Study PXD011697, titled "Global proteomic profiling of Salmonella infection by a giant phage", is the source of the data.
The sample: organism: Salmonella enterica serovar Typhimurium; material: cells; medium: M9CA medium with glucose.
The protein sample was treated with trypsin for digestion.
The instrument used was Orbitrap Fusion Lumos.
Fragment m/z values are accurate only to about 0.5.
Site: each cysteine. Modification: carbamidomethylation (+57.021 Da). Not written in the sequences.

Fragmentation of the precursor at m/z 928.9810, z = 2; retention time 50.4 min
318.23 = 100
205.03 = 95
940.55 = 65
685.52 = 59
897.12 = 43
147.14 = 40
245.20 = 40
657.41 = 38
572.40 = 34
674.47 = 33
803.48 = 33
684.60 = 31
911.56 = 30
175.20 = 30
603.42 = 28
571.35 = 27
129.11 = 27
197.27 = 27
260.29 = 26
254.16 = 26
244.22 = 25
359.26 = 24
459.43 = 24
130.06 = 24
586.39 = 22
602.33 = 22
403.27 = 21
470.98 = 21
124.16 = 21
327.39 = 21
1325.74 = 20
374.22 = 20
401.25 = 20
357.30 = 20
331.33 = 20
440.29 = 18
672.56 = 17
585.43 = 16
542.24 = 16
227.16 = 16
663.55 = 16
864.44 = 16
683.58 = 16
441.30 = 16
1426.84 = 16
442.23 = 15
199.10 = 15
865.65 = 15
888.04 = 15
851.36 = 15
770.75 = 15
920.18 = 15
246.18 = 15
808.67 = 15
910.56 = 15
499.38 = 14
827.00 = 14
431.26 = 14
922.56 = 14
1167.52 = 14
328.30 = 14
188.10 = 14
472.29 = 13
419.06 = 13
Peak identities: y1 +K 147.14 | y2 +L 260.29 | y3 +A 331.33 | y4 +Q 459.43 | y6 +SQ 674.47 | y7 +E 803.48 | y8 +H 940.55 | y8^2 470.98 | y12 1325.74 | y12^2 663.55 | y13 +T 1426.84 | y14^2 +L 770.75 | y15^2 +L 827.00 | b2 +GM[+15.9949] 205.03 | b3 +L 318.23 | b4 +L 431.26 | y1-H2O 129.11 | y6-NH3 657.41 | y8-H2O 922.56 | b2-NH3 188.10 | b6-H2O 571.35 | a4 403.27 | precursor-H2O^2 920.18
Possible peptides: {"GM[+15.9949]LLTGTNIHESQQALK": "high"}
Modifications: oxidation on M2
Molecular formula: C78H133N23O27S
Precursor mass error: +0.7 ppm
Cleavages seen: 11 of 16
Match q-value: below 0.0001
Observed mass: 1855.947 Da
Stretches of unproven order: G1-M2, G6-I9, S12-Q13